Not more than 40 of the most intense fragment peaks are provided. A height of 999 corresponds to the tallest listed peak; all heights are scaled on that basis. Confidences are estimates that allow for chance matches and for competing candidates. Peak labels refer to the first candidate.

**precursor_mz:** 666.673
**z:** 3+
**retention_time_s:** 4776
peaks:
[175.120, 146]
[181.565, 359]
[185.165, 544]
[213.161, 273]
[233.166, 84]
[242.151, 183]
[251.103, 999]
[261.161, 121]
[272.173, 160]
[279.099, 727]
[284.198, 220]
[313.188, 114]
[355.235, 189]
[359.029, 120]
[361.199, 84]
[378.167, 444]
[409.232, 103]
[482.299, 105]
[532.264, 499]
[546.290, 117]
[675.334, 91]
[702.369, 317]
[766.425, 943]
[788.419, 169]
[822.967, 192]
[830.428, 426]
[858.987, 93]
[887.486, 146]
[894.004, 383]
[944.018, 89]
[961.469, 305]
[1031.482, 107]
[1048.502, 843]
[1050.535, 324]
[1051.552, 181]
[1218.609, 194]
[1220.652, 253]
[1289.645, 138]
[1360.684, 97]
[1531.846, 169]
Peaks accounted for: 175.120 (y1) | 361.199 (y2) | 532.264 (y4) | 702.369 (y5) | 830.428 (y6) | 961.469 (y7) | 1048.502 (y8) | 1218.609 (y9) | 1289.645 (y10) | 1360.684 (y11) | 279.099 (b2) | 378.167 (b3) | 1031.482 (y8-NH3) | 251.103 (a2) | 185.165 (int VL-CO) | 213.161 (int VL) | 233.166 (int LF-CO) | 242.151 (int AK(ac)) | 261.161 (int LF) | 313.188 (int AAK(ac))
Interpretation: DYVLFAAK(ac)SMQK(ac)GNWR [90%]
Chemical formula: C91H136N24O25S
Calculated monoisotopic mass: 1996.9829 Da
Explained intensity: 60%
Bond coverage: 12 of 15
Precursor neutral mass: 1996.997 Da
Stretches of unproven order: D1-Y2, L4-F5, G13-N14

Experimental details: The sample originates from Saccharomyces cerevisiae. Recorded for this sample: material: cells; medium: medium lacking leucine and uracil. The sample was digested using trypsin. The mass spectrometer used was Orbitrap Eclipse, with HCD as the fragmentation method.